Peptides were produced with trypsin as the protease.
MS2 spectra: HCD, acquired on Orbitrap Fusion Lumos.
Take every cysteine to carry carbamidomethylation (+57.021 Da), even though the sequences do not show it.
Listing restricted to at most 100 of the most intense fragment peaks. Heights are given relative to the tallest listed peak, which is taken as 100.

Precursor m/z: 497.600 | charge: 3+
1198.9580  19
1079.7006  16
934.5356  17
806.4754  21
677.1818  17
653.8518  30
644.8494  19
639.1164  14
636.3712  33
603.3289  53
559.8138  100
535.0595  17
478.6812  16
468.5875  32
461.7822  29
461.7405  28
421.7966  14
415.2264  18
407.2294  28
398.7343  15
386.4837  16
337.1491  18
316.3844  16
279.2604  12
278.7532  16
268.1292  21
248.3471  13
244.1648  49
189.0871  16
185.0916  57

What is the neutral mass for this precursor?
1489.778 Da, the result of (m/z minus 1.00728) times 3.

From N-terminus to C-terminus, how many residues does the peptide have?
Number of residues: 15.

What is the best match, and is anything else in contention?
SPTSPSGAGLTKYPK
Est. probability: 99%

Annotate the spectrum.
b2 185.0916
internal-TS 189.0871
y2 244.1648
b3-18 268.1292
y3 407.2294
y14^3 468.5875
y11^2 559.8138
y12^2 603.3289
y5 636.3712
y13-18^2 644.8494
y13^2 653.8518
y7 806.4754
y9 934.5356